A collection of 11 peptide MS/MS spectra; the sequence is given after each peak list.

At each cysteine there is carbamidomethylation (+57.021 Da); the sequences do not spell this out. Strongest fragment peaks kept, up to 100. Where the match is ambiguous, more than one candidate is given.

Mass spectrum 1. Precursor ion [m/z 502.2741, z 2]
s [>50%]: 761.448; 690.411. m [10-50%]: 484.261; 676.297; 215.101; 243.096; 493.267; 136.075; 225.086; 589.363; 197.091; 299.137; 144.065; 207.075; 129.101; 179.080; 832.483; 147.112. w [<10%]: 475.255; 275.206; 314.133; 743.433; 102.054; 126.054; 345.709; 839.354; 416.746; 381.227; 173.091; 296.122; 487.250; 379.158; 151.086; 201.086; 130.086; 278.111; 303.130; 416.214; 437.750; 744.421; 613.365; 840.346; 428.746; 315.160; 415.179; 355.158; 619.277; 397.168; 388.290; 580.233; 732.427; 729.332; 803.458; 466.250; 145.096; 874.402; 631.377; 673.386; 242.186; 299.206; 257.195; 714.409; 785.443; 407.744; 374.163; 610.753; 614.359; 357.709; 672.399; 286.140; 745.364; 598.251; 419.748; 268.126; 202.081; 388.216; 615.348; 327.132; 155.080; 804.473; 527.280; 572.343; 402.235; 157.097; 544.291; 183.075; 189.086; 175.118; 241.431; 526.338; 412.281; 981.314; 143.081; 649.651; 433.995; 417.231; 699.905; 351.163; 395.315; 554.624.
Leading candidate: [+42.0106]-EAATSNLKK [99%]
Ions assigned: 102.054 imm(E); 129.101 y1-18; 130.086 y1-17; 143.081 int(AA); 144.065 a1; 145.096 int(AT-28); 147.112 y1; 155.080 int(AT-18); 173.091 int(AT); 189.086 int(TS); 202.081 int(SN); 215.101 a2; 225.086 b2-18; 242.186 int(LK); 243.096 b2; 257.195 y2-18; 275.206 y2; 286.140 a3; 296.122 b3-18; 303.130 int(TSN); 314.133 b3; 345.709 y6^2+; 374.163 int(ATSN); 381.227 y7^2+; 388.290 y3; 397.168 b4-18; 407.744 y8-18^2+; 415.179 b4; 416.214 int(TSNL); 416.746 y8^2+; 493.267 precursor-18^2+; 589.363 y5; 672.399 y6-18; 673.386 y6-17; 690.411 y6; 729.332 b7; 743.433 y7-18; 744.421 y7-17; 761.448 y7; 832.483 y8

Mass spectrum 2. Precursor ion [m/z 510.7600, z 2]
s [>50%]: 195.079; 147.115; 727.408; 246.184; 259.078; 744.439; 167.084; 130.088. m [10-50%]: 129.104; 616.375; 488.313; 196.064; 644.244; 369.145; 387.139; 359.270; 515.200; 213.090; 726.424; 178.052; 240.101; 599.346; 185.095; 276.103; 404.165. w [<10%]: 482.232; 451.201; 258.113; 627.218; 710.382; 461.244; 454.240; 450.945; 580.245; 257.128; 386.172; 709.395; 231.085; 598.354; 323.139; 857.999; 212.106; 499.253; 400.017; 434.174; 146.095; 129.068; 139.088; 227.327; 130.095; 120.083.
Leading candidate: EM[+15.9949]QQEIVK [99%]
Ions assigned: 129.104 y1-18; 130.088 y1-17; 147.115 y1; 213.090 b2-64; 240.101 int(QE-18); 246.184 y2; 257.128 int(QQ); 258.113 int(QE); 259.078 b2-18; 276.103 int(M[+15.9949]Q); 359.270 y3; 386.172 int(QQE); 387.139 b3-18; 404.165 int(M[+15.9949]QQ); 488.313 y4; 515.200 b4-18; 599.346 y5-17; 616.375 y5; 644.244 b5-18; 726.424 y6-18; 727.408 y6-17; 744.439 y6

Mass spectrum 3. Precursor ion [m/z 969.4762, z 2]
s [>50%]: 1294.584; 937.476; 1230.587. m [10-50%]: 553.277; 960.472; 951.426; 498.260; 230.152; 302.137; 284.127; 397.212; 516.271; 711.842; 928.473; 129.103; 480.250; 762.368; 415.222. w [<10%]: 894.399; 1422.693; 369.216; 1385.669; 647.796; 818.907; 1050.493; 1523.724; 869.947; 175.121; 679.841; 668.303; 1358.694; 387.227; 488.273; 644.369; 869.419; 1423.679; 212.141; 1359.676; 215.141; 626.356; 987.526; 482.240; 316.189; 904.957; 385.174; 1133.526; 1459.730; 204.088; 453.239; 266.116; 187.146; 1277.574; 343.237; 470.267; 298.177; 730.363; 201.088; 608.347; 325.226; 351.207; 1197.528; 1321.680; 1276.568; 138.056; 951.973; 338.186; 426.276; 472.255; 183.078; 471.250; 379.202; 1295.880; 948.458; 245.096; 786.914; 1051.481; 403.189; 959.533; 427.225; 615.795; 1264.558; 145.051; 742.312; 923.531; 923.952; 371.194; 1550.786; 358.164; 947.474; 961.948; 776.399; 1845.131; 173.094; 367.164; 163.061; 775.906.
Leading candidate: EATLTKPM[+15.9949]VGPEDAGSYR [99%]
Ions assigned: 173.094 a2; 175.121 y1; 183.078 b2-18; 187.146 int(TL-28); 201.088 b2; 212.141 int(TK-18); 215.141 int(TL); 230.152 int(TK); 245.096 int(PM[+15.9949]); 284.127 b3-18; 298.177 int(TLT-18); 302.137 b3; 316.189 int(TLT); 325.226 int(LTK-18); 338.186 y2; 343.237 int(LTK); 387.227 a4; 397.212 b4-18; 415.222 b4; 482.240 y4; 488.273 a5; 498.260 b5-18; 516.271 b5; 553.277 y5; 615.795 y12-64^2+; 626.356 b6-18; 644.369 b6; 647.796 y12^2+; 668.303 y6; 679.841 y13-64^2+; 711.842 y13^2+; 762.368 y14^2+; 786.914 y15-64^2+; 818.907 y15^2+; 894.399 y8; 904.957 y17^2+; 923.531 b9-64; 937.476 precursor-64^2+; 951.426 y9; 959.533 a9; 960.472 precursor-18^2+; 987.526 b9; 1050.493 y10; 1133.526 y11-64; 1197.528 y11; 1230.587 y12-64; 1276.568 y12-18; 1294.584 y12; 1321.680 b13-64; 1385.669 b13; 1422.693 y13; 1459.730 y14-64; 1523.724 y14

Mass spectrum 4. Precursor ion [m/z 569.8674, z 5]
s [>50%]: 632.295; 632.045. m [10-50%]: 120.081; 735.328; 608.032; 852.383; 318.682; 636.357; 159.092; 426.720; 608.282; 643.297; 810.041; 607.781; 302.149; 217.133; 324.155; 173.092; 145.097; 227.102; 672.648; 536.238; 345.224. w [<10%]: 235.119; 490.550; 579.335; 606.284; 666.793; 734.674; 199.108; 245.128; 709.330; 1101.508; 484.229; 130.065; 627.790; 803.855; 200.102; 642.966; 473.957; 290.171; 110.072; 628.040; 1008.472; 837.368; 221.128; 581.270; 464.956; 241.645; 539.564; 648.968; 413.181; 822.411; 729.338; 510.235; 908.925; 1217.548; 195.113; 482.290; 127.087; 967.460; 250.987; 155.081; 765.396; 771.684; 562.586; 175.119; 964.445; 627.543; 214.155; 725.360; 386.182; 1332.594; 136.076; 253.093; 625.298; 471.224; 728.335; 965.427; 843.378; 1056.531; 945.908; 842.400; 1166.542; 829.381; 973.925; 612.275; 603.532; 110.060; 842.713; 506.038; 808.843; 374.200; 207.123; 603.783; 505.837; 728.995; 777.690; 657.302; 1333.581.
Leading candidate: ATFPPEWAQLPHHDSYDSEGPHGLR picked at isotope +1 [90%]
Ions assigned: 110.072 imm(H); 120.081 imm(F); 136.076 imm(Y); 145.097 a2; 155.081 b2-18; 159.092 imm(W); 173.092 b2; 175.119 y1; 195.113 int(PP); 199.108 int(PE-28); 200.102 int(AQ); 207.123 int(PH-28); 217.133 int(FP-28); 227.102 int(PE); 235.119 int(PH); 241.645 y4^2+; 245.128 int(FP); 253.093 int(HD); 290.171 y5^2+; 302.149 b3-18; 318.682 y6^2+; 324.155 int(PPE); 345.224 y3; 374.200 y7-18^2+; 386.182 int(WAQ); 413.181 int(PEW); 426.720 y8^2+; 471.224 int(FPPE); 484.229 y9^2+; 490.550 y13^3+; 505.837 y22^5+; 506.038 y22^5+ M+1; 510.235 int(PPEW); 536.238 y14^3+; 579.335 y5; 581.270 int(PPEWA); 606.284 y16^3+; 612.275 int(PEWAQ); 625.298 b6-18; 636.357 y6; 648.968 y17^3+; 666.793 y12^2+; 672.648 y18^3+; 709.330 int(PPEWAQ); 725.360 int(PEWAQL); 734.674 y19^3+; 735.328 y13^2+; 765.396 y7; 777.690 y20^3+; 803.855 y14^2+; 810.041 y21^3+; 829.381 b7; 842.400 y22^3+; 843.378 y15-18^2+; 852.383 y15^2+; 908.925 y16^2+; 964.445 y17-17^2+; 967.460 y9; 1008.472 y18^2+; 1101.508 y19^2+; 1217.548 y11; 1332.594 y12

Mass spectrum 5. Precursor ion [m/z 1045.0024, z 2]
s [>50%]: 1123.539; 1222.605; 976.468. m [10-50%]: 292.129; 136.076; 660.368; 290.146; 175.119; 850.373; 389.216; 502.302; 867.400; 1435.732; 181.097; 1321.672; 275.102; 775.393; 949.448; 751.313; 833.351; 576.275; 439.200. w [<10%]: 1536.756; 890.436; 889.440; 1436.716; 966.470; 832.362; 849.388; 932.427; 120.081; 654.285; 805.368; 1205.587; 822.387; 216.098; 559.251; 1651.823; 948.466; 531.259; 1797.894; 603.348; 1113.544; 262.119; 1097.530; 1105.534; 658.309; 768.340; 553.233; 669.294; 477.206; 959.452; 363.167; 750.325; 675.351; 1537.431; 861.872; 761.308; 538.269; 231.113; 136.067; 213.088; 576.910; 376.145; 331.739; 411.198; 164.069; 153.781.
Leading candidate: YQFNTNVVFSNN[+0.9840]GTLVDR [99%]
Ions assigned: 120.081 imm(F); 136.076 imm(Y); 175.119 y1; 216.098 int(NT); 262.119 int(FN); 275.102 b2-17; 290.146 y2; 292.129 b2; 363.167 int(FNT); 389.216 y3; 411.198 a3; 439.200 b3; 477.206 int(FNTN); 502.302 y4; 553.233 b4; 603.348 y5; 654.285 b5; 660.368 y6; 750.325 b6-18; 751.313 b6-17; 768.340 b6; 775.393 y7; 849.388 b7-18; 850.373 b7-17; 867.400 b7; 889.440 y8; 890.436 y16-18^2+; 948.466 b8-18; 949.448 b8-17; 959.452 y9-17; 966.470 b8; 976.468 y9; 1105.534 y10-18; 1113.544 b9; 1123.539 y10; 1205.587 y11-17; 1222.605 y11; 1321.672 y12; 1435.732 y13; 1536.756 y14; 1797.894 y16

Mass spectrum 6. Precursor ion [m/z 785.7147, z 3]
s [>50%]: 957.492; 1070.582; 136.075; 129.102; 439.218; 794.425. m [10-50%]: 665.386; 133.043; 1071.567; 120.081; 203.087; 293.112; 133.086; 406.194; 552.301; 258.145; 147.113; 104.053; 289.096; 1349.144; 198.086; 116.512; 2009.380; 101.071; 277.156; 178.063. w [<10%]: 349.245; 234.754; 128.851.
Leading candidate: YKESSAMCQSLLYELLYEK [90%]
Ions assigned: 101.071 imm(Q); 104.053 imm(M); 129.102 y1-18; 133.043 imm(C(cam)); 136.075 imm(Y); 147.113 y1; 203.087 int(AM); 258.145 y2-18; 277.156 int(LY); 289.096 int(CQ); 293.112 int(YE); 406.194 int(LYE); 439.218 y3; 552.301 y4; 665.386 y5; 794.425 y6; 957.492 y7; 1070.582 y8

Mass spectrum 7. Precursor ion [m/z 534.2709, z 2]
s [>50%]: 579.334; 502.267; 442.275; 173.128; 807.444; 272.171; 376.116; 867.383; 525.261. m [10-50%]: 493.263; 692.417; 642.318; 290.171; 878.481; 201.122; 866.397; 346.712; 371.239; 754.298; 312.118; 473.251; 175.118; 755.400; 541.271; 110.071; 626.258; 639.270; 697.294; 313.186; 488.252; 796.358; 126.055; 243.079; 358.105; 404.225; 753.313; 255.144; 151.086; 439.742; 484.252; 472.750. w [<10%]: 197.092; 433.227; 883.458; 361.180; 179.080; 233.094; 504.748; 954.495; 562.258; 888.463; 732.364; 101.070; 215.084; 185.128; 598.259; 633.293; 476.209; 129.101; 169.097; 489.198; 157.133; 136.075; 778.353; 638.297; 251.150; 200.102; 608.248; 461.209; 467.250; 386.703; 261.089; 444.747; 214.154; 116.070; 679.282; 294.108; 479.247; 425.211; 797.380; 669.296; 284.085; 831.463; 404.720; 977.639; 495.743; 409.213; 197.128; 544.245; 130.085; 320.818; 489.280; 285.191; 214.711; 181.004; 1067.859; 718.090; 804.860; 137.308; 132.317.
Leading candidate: [+42.0106]-M[+15.9949]ADLHAVPR [99%]
Ions assigned: 110.071 imm(H); 175.118 y1; 197.092 b2-64; 197.128 int(VP); 233.094 a2; 243.079 b2-18; 251.150 int(LH); 255.144 y2-17; 261.089 b2; 272.171 y2; 290.171 y5^2+; 312.118 b3-64; 346.712 y6^2+; 358.105 b3-18; 371.239 y3; 376.116 b3; 404.225 y7^2+; 439.742 y8^2+; 442.275 y4; 489.198 b4; 502.267 precursor-64^2+; 525.261 precursor-18^2+; 562.258 b5-64; 579.334 y5; 598.259 a5; 608.248 b5-18; 626.258 b5; 633.293 b6-64; 669.296 a6; 679.282 b6-18; 692.417 y6; 697.294 b6; 732.364 b7-64; 778.353 b7-18; 796.358 b7; 807.444 y7; 878.481 y8

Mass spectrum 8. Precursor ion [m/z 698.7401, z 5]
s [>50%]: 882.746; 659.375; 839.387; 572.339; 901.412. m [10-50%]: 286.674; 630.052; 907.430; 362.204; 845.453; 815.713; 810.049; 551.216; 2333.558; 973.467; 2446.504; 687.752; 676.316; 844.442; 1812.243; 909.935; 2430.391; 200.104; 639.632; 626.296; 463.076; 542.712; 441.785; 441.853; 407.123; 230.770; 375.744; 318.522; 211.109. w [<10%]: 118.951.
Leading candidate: AQQNTDKDAAAHLQTSHKPSAEDAEGQSPLSQK picked at isotope +1 [90%]
Ions assigned: 200.104 b2; 286.674 y5^2+; 362.204 y3; 572.339 y5; 626.296 b12^2+; 659.375 y6; 815.713 b23^3+; 839.387 b24^3+; 844.442 y8; 901.412 b8; 973.467 b18^2+

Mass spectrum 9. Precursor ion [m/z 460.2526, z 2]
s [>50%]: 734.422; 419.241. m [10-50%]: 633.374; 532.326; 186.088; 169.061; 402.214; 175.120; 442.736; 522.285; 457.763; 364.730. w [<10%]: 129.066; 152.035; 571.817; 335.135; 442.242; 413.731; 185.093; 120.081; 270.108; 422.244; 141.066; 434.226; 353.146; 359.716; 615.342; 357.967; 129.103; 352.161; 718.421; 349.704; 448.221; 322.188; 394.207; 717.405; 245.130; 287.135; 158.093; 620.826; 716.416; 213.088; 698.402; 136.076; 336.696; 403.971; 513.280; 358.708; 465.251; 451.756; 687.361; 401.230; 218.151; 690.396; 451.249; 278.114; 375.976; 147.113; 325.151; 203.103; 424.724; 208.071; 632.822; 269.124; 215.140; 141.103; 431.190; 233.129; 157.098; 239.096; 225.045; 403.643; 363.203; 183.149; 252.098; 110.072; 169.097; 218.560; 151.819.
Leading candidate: GQTTLPFR [99%]
Ions assigned: 120.081 imm(F); 158.093 a2; 169.061 b2-17; 175.120 y1; 185.093 int(TT-18); 186.088 b2; 203.103 int(TT); 215.140 int(TL); 245.130 int(PF); 269.124 b3-18; 270.108 b3-17; 287.135 b3; 322.188 y2; 358.708 y6-18^2+; 401.230 y3-18; 402.214 y3-17; 419.241 y3; 451.249 precursor-18^2+; 532.326 y4; 633.374 y5; 716.416 y6-18; 734.422 y6

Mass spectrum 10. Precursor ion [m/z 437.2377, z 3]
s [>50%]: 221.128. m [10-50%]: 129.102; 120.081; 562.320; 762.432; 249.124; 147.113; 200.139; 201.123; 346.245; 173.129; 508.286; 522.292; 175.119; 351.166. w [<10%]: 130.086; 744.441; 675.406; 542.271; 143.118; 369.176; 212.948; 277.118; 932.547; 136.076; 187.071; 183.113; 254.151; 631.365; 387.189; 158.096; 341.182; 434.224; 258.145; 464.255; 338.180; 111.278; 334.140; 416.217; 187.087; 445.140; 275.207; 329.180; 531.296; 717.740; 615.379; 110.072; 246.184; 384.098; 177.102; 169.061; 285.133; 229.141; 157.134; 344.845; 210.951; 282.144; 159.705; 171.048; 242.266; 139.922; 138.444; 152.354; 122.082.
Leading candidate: TFEGLSLSEAKK [99%]
Ions assigned: 120.081 imm(F); 129.102 y1-18; 130.086 y1-17; 147.113 y1; 169.061 int(EG-18); 173.129 int(LS-28); 183.113 int(LS-18); 187.071 int(EG); 200.139 int(AK); 201.123 int(LS); 221.128 a2; 229.141 y4-18^2+; 249.124 b2; 258.145 int(GLS); 275.207 y2; 277.118 int(FE); 329.180 int(EAK); 334.140 int(FEG); 346.245 y3; 387.189 int(EGLS); 416.217 int(SEAK); 522.292 y10-18^2+; 531.296 y10^2+; 562.320 y5; 675.406 y6; 762.432 y7; 932.547 y9

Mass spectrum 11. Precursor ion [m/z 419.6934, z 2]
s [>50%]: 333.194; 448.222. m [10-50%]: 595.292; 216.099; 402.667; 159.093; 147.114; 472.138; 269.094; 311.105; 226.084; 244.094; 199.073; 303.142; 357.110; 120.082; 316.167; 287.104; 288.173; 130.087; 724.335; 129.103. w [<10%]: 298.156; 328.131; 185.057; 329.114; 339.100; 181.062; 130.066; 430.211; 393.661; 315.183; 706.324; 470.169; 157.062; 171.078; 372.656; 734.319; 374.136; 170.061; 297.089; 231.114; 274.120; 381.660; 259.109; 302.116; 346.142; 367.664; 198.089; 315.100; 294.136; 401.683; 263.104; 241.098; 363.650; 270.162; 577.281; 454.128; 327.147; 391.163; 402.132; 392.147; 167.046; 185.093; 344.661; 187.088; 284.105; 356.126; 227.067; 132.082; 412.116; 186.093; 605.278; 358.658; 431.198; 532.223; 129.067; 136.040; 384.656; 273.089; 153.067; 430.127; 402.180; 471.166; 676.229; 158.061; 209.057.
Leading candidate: NEFDWK [99%]
Ions assigned: 120.082 imm(F); 129.103 y1-18; 130.087 y1-17; 147.114 y1; 159.093 imm(W); 216.099 a2; 226.084 b2-18; 227.067 b2-17; 244.094 b2; 263.104 int(FD); 274.120 int(DW-28); 302.116 int(DW); 315.183 y2-18; 316.167 y2-17; 333.194 y2; 374.136 b3-17; 391.163 b3; 392.147 int(EFD); 430.211 y3-18; 431.198 y3-17; 448.222 y3; 577.281 y4-18; 595.292 y4; 706.324 y5-18; 724.335 y5

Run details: The biological source of the sample is Homo sapiens. The digesting enzyme was trypsin. Peptide fragmentation: HCD.